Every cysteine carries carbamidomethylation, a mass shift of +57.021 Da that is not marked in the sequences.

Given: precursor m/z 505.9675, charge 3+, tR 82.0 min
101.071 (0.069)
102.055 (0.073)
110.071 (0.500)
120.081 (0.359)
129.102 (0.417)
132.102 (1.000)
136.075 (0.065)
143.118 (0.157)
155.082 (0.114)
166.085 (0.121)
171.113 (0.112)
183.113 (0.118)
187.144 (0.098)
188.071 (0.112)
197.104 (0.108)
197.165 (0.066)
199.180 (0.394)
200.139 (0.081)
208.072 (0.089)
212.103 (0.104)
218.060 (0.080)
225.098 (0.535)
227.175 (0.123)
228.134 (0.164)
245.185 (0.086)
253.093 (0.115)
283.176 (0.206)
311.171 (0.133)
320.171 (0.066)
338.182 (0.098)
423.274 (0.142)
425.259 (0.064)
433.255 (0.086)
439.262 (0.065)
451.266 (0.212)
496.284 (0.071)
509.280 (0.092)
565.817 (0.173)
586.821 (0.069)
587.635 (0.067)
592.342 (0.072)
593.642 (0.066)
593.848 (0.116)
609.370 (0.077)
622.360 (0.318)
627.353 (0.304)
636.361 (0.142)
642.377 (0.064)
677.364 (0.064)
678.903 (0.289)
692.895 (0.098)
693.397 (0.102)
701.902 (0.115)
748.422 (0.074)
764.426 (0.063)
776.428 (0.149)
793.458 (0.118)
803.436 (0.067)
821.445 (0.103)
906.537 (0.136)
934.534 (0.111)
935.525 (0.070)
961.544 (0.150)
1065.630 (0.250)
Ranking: {"LLSHPEVKGPGVGLL": 0.99}
Mods: none
Molecular formula: C70H118N18O19
Calculated mass: 1514.8821 Da
Mass error: -0.9 ppm
Explained intensity: 45%
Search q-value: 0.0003
Neutral mass: 1514.881 Da
Interpreted peaks: immonium E = 102.055 | immonium H = 110.071 | y1 = 132.102 | a2 = 199.180 | int(GPG) = 212.103 | b2 = 227.175 | y2 = 245.185 | int(KGP) = 283.176 | int(GPGV) = 311.171 | int(LSH-H2O) = 320.171 | int(LSH) = 338.182 | b4-H2O = 433.255 | b4 = 451.266 | b13-H2O++ = 627.353 | b13++ = 636.361 | b6 = 677.364 | b14++ = 692.895 | y14-NH3++ = 693.397 | y14++ = 701.902 | b7 = 776.428 | b9 = 961.544 | y11 = 1065.630

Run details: The sample originates from Homo sapiens. Recorded for this sample: material: prefrontal cortex, sarkosyl-insoluble filament extract; clinical group: FTLD-TDP type C; extract: sarkosyl-insoluble, chymotrypsin digest; fraction: 1. Proteins were digested with chymotrypsin. Acquisition details: instrument Q Exactive Plus, fragmentation HCD.